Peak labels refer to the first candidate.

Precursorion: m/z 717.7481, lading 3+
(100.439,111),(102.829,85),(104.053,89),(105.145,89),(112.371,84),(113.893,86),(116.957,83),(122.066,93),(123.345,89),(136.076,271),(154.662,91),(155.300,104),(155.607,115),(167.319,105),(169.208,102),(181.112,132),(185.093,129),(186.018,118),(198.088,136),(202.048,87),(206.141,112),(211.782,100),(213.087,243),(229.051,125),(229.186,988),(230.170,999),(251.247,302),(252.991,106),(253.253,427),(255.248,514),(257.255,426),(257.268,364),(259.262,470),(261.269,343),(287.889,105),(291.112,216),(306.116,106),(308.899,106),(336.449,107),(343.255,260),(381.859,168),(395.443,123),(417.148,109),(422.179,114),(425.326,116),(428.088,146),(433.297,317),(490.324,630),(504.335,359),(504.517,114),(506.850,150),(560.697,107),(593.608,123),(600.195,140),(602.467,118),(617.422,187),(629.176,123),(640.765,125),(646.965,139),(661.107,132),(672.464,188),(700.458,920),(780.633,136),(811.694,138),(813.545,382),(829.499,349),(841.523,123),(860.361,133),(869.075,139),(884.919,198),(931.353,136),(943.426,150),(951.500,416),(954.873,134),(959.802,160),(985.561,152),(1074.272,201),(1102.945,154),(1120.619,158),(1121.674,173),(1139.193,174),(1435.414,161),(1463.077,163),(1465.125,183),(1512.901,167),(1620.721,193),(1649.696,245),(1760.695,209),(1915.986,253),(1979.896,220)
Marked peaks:
| m/z | ion |
|---|---|
| 104.053 | immonium M |
| 136.076 | immonium Y |
| 230.170 | cleaved tag |
| 343.255 | b1 |
| 433.297 | y2 |
| 490.324 | b2 |
| 504.335 | y3 |
| 617.422 | y4 |
| 672.464 | a4 |
| 700.458 | b4 |
| 813.545 | b5 |
| 829.499 | y6 |
Rank 1: [+229.1629]-LFPLIQSMYPDLAGK[+229.1629]
Estimated confidence: 99%
Alternative assignments: none
Modifications: a TMT 6/10/11-plex tag on the N-terminus and a TMT 6/10/11-plex tag on K15
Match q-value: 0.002
Protein match: Polyadenylate-binding protein (MGAL_10B075193, A0A8B6E1W6)
Protein positions: 488-502
Organism: Mytilus galloprovincialis
Measured neutral mass: 2150.222 Da

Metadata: Species of origin: Mytilus galloprovincialis. The study tests how two cryoprotectants, dimethyl sulfoxide and ethylene glycol, affect Mediterranean mussel oocytes, either alone with flash freezing or followed by monitored slow freezing, against seawater controls. Oocytes from four females were split into five treatments. The 20 samples were TMT-labelled and pooled, so each run holds a mix of conditions. Experimental condition: material: oocytes; multiplexed conditions: seawater control, DMSO 1.5 M, ethylene glycol 1.5 M, each cryoprotectant with flash freezing or monitored slow freezing; fraction: 8. Cleavage enzyme: trypsin. MS instrument: LTQ Orbitrap Elite.